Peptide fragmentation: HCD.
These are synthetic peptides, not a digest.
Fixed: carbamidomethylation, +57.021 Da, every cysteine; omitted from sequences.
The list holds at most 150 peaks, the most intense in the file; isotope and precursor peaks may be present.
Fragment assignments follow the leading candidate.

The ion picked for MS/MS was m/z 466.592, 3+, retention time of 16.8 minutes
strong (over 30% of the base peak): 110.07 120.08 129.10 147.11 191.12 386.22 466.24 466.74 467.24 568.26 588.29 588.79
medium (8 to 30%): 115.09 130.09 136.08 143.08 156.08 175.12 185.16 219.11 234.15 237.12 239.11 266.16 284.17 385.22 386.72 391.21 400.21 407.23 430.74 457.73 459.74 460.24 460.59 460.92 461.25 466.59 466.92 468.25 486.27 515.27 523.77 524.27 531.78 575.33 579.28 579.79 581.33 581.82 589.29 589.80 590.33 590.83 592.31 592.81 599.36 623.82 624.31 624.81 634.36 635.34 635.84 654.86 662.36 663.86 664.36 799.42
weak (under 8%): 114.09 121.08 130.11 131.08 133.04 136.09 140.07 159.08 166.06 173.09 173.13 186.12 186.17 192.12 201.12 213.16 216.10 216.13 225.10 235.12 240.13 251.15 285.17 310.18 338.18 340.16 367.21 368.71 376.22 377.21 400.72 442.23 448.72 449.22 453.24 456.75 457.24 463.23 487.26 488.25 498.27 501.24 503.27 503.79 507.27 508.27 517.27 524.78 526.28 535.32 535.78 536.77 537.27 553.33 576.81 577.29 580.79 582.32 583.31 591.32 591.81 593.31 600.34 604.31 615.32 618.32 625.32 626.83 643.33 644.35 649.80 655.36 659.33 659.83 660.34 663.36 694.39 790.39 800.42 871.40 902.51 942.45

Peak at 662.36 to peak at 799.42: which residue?
A residue mass of 137.06, that of histidine (H), matches the observed gap of 137.06.

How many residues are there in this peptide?
12 residues.

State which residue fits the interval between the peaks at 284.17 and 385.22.
Measured gap 101.05 versus residue mass 101.05: a match to threonine (T).

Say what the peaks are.
y1 +K = 147.11; y2 +H = 284.17; y3 +T = 385.22; y4 +T = 486.27; y5 +L = 599.36; y6 2+ +H = 368.71; y10 2+ = 590.33; y11 2+ +F = 663.86; b2 +AF = 219.11; b5 +SRI = 575.33; b6 +S = 662.36; b7 +H = 799.42; b7 2+ = 400.21; b8 2+ +L = 456.75; b9 2+ +T = 507.27; y1-H2O = 129.10; y1-NH3 = 130.09; y2-H2O = 266.16; y3-H2O = 367.21; y4-H2O = 468.25; y5-H2O = 581.33; y8-NH3 2+ = 460.24; y10-NH3 2+ = 581.82; y11-H2O 2+ = 654.86; b6-H2O = 644.35; b7-H2O 2+ = 391.21; b9-H2O 2+ = 498.27; a2 = 191.12; parent-H2O 3+ = 460.59; parent-NH3 3+ = 460.92; internal IS-CO = 173.13; internal IS = 201.12; internal SH = 225.10; internal TH = 239.11; internal HL = 251.15; internal ISH = 338.18; internal TTH = 340.16; internal HLTT = 453.24; immonium H = 110.07; immonium F = 120.08; immonium F 13C = 121.08; y1-H2O 13C = 130.11; a2 13C = 192.12; y2 13C = 285.17; b7 2+ 13C = 400.72; y10-NH3 2+ 13C = 582.32; y10 2+ 13C = 590.83; y11-H2O 2+ 13C = 655.36; b6 13C = 663.36; y11 2+ 13C = 664.36

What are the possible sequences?
AFSRISHLTTHK
Probability correct: 99%

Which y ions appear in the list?
y1, y2, y3, y4, y5, y6, y10 and y11.

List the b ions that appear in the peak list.
b2, b5, b6, b7, b8 and b9.

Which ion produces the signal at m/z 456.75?
m/z 456.75 is labelled b8 2+, which refers to the first 8 residues (AFSRISHL), charge 2+.